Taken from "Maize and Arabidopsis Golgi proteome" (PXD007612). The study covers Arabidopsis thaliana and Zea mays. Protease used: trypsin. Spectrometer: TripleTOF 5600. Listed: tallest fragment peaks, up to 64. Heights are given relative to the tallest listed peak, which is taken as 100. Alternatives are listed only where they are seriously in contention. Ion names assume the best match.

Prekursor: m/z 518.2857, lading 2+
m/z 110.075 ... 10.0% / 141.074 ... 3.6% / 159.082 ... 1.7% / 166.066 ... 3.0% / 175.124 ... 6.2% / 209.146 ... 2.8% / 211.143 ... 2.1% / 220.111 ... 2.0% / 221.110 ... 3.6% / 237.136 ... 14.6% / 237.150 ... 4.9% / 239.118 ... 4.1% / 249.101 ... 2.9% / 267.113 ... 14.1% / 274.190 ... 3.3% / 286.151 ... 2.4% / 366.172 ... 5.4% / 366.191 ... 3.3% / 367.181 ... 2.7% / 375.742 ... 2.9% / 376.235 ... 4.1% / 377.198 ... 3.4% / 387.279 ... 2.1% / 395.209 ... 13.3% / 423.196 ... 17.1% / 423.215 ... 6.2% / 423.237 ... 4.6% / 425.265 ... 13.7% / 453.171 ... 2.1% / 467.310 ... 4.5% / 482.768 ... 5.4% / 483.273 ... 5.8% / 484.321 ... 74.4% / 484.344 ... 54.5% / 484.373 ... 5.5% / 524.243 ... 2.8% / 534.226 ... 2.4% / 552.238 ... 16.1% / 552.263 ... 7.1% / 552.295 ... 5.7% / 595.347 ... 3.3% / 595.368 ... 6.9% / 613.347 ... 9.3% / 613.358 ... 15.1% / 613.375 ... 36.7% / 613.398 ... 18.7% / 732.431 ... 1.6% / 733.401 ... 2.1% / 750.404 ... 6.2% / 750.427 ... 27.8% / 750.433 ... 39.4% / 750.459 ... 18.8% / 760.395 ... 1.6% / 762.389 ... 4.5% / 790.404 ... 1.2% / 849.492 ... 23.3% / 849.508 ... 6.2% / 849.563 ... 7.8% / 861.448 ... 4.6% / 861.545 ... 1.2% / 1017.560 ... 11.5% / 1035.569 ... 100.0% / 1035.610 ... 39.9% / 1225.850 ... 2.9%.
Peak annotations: 110.075 (Imm-H), 159.082 (a2), 175.124 (y1), 274.190 (y2), 286.151 (b3), 387.279 (y3), 395.209 (a4), 423.196 (b4), 425.265 (y7++), 467.310 (y4-NH3), 482.768 (y8++), 483.273 (y8++ isotope), 484.321 (y4), 524.243 (a5), 534.226 (b5-H2O), 552.238 (b5), 595.347 (y5-H2O), 613.375 (y5), 732.431 (y6-H2O), 733.401 (y6-NH3), 750.427 (y6), 762.389 (b7), 849.492 (y7), 861.448 (b8), 1035.569 (precursor)
Sequence: ADVHEPLVR 0.99
PTMs: none; Mass error: +5.7 ppm; Intensity explained: 52%; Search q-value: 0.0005; Observed mass: 1034.557 Da; Order not shown by the fragments: none